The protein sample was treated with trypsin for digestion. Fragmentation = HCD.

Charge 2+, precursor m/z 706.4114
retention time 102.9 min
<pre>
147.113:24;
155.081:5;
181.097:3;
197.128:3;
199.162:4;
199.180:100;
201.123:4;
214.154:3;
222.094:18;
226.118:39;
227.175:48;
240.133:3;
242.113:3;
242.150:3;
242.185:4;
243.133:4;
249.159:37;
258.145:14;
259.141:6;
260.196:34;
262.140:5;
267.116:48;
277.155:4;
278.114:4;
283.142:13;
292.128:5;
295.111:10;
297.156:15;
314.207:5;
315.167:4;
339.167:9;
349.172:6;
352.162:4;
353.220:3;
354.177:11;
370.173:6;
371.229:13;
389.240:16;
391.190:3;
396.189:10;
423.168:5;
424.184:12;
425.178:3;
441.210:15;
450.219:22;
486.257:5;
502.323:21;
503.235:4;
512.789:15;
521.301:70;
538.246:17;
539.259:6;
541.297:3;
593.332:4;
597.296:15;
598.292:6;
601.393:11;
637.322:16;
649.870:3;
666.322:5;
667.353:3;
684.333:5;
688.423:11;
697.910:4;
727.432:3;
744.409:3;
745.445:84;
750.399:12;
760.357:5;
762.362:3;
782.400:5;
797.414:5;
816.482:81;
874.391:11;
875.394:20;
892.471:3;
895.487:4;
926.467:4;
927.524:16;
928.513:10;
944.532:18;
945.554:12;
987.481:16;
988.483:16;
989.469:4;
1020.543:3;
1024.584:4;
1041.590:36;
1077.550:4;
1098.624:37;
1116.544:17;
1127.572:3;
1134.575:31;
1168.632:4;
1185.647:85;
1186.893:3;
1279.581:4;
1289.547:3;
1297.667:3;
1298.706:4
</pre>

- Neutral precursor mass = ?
  1410.808 Da, obtained as 2 × (m/z − 1.00728).

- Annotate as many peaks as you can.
  147.113 is y1 +K; 260.196 is y2 +L; 389.240 is y3 +E; 502.323 is y4 +L; 601.393 is y5 +V; 688.423 is y6 +S; 745.445 is y7 +G; 816.482 is y8 +A; 944.532 is y9 +Q; 1041.590 is y10 +P; 521.301 is y10^2; 1098.624 is y11 +G; 1185.647 is y12 +S; 593.332 is y12^2; 649.870 is y13^2 +L; 227.175 is b2 +IL; 314.207 is b3 +S; 371.229 is b4 +G; 242.185 is y2-18; 727.432 is y7-18; 927.524 is y9-17; 512.789 is y10-17^2; 541.297 is y11-17^2; 353.220 is b4-18; 199.180 is a2; 155.081 is internal GP; 201.123 is internal LS; 226.118 is internal PQ; 240.133 is internal LSG-18; 242.113 is internal SGP; 243.133 is internal LE; 258.145 is internal LSG; 283.142 is internal GPQ; 297.156 is internal PQA; 315.167 is internal AGSV; 354.177 is internal GPQA; 370.173 is internal SGPQ; 441.210 is internal PQAGS

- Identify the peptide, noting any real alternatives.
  {"ILSGPQAGSVLELK": "99%"}
Probable co-eluting peptide: MYQINYFTSDK/2 at m/z 705.32, with 262.140 is y2; 295.111 is b2; 349.172 is y3; 423.168 is b3; 450.219 is y4; 874.391 is y7; 987.481 is y8